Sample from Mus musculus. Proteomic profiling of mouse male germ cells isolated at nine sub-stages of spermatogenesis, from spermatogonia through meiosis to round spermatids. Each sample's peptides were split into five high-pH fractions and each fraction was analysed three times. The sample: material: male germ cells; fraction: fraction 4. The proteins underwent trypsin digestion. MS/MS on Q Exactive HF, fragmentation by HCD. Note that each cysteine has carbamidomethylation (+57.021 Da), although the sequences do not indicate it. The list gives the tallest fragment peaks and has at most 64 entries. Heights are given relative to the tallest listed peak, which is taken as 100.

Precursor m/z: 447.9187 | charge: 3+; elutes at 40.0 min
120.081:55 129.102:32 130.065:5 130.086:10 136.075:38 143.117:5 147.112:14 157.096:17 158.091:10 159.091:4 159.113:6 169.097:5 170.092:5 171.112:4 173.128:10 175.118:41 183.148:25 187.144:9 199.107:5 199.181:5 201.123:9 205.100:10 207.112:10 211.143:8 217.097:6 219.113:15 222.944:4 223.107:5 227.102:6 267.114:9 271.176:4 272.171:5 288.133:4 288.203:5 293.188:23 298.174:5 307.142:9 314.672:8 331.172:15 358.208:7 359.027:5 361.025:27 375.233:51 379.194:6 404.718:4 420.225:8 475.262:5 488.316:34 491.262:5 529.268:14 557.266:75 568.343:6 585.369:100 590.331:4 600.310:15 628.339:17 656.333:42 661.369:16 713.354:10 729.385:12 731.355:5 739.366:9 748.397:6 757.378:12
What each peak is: y1-NH3 (158.09); internal TP-CO (171.11); internal VT-CO (173.13); y1 (175.12); internal PI-CO (183.15); internal TP (199.11); internal VT (201.12); internal PI (211.14); internal PE (227.10); y2-NH3 (271.18); y2 (288.20); y5²⁺ (293.19); internal VTP (298.17); b3 (331.17); y3-NH3 (358.21); y3 (375.23); b7²⁺ (379.19); b9-H2O²⁺ (475.26); y4 (488.32); a5 (529.27); b5 (557.27); y5-NH3 (568.34); y5 (585.37); a6 (628.34); b6 (656.33); a7 (729.39); b7-H2O (739.37); b7 (757.38)
Leading candidate: SSRPEVTPISLR - very high, 99%
Modifications: none | Chemical formula: C57H100N18O19 | Mass error: -5.2 ppm | Intensity explained: 58% | Cleavages seen: 8 of 11 | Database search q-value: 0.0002 | From protein: GAS2-like protein 1 (Gas2l1, Q8JZP9) | Location: 315-326 | Precursor neutral mass: 1340.734 Da | Stretches of unproven order: S1-R3, P4-E5